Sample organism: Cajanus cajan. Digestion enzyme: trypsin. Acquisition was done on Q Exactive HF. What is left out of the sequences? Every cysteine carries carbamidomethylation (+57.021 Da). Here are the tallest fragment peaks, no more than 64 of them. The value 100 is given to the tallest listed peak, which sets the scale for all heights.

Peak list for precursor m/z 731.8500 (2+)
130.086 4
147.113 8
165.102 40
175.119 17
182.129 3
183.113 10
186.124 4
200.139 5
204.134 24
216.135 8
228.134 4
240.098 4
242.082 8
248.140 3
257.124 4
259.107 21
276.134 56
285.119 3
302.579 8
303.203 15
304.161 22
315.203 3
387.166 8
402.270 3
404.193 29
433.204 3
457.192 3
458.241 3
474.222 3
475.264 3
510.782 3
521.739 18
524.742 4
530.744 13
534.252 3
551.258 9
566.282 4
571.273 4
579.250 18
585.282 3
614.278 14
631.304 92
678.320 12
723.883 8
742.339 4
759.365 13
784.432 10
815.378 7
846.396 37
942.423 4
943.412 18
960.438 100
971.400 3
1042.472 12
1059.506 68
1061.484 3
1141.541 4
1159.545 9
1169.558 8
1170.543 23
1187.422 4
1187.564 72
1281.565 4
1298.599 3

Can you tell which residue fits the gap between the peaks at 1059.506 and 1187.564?
Gap of 128.058 observed, consistent with residue mass 128.059 for glutamine (Q).

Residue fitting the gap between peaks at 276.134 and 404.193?
That is a gap of 128.059, so it matches glutamine (Q) (residue mass 128.059).

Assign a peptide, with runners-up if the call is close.
#1 FQQVNSQPTEER [high]

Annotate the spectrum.
175.119,y1
304.161,y2
433.204,y3
534.252,y4
631.304,y5
759.365,y6
846.396,y7
960.438,y8
1059.506,y9
1187.564,y10
276.134,b2
404.193,b3
1159.545,b10
614.278,y5-NH3
742.339,y6-NH3
942.423,y8-H2O
943.412,y8-NH3
1042.472,y9-NH3
521.739,y9-NH3++
1169.558,y10-H2O
1170.543,y10-NH3
585.282,y10-H2O++
1298.599,y11-NH3
259.107,b2-NH3
387.166,b3-NH3
248.140,a2
200.139,int QV-CO
228.134,int QV
257.124,int QQ
457.192,int PTEE

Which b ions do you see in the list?
b2, b3 and b10.

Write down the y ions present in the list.
y1, y2, y3, y4, y5, y6, y7, y8, y9 and y10.

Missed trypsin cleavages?
No site was missed.